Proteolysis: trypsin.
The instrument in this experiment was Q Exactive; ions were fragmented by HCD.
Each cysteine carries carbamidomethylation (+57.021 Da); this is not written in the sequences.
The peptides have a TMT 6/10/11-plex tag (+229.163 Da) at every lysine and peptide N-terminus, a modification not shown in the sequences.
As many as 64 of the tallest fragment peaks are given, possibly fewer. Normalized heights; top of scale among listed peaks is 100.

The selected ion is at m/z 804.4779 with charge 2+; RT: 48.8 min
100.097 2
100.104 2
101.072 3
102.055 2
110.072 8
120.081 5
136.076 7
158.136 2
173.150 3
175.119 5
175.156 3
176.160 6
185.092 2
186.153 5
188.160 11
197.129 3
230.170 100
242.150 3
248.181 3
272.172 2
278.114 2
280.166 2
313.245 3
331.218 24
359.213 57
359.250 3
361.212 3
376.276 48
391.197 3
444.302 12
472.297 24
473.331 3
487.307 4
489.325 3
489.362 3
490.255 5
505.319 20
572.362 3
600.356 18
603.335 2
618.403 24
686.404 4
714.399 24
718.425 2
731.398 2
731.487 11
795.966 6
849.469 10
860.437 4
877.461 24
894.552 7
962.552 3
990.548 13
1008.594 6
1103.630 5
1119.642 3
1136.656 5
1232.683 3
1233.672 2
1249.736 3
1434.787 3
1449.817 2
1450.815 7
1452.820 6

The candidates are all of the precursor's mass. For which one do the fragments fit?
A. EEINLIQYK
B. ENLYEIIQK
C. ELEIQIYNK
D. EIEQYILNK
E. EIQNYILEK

EIQNYILEK, choice E. Totals of matched b and y ions: 4 for A, 4 for B, 6 for C, 6 for D and 16 for E.

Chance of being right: 99%
Matched peaks: 101.072: Q immonium | 102.055: E immonium | 136.076: Y immonium | 230.170: cleaved tag | 242.150: internal IQ | 278.114: internal NY | 331.218: a(1) | 359.213: b(1) | 359.250: y(1)-NH3 | 376.276: y(1) | 391.197: internal NYI | 444.302: a(2) | 472.297: b(2) | 487.307: y(2)-H2O | 505.319: y(2) | 572.362: a(3) | 600.356: b(3) | 618.403: y(3) | 686.404: a(4) | 714.399: b(4) | 731.487: y(4) | 795.966: precursor-NH3^2 | 849.469: a(5) | 860.437: b(5)-NH3 | 877.461: b(5) | 894.552: y(5) | 962.552: a(6) | 990.548: b(6) | 1008.594: y(6) | 1103.630: b(7) | 1136.656: y(7) | 1232.683: b(8) | 1249.736: y(8)